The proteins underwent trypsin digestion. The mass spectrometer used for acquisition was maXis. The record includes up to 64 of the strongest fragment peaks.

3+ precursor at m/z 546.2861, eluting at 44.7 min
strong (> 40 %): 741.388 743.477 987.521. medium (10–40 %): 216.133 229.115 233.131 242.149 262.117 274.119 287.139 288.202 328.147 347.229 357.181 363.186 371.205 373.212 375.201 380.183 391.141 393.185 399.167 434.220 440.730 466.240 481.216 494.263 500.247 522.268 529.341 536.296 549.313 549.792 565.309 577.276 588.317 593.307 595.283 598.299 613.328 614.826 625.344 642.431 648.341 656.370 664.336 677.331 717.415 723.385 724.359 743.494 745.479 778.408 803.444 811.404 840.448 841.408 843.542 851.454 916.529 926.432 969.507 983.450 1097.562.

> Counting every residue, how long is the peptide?
14 residues long.

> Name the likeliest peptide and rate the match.
- GFGFIQFVQLEHSK | 0.99

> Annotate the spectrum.
y3: 371.205
y4: 500.247
y5: 613.328
y6: 741.388
y7: 840.448
y8: 987.521
y8^2: 494.263
y10^2: 614.826
b3: 262.117
b5: 522.268
y2-18: 216.133
y6-18: 723.385
y6-17: 724.359
y8-18: 969.507
y9-18: 1097.562
QFV internal: 375.201

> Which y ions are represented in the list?
y3, y4, y5, y6, y7, y8 and y10.

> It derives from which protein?
Splicing factor-like protein (Q9FIB8), residues 307 to 320 (other genes whose proteins hold it: 5).

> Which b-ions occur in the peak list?
b3 and b5.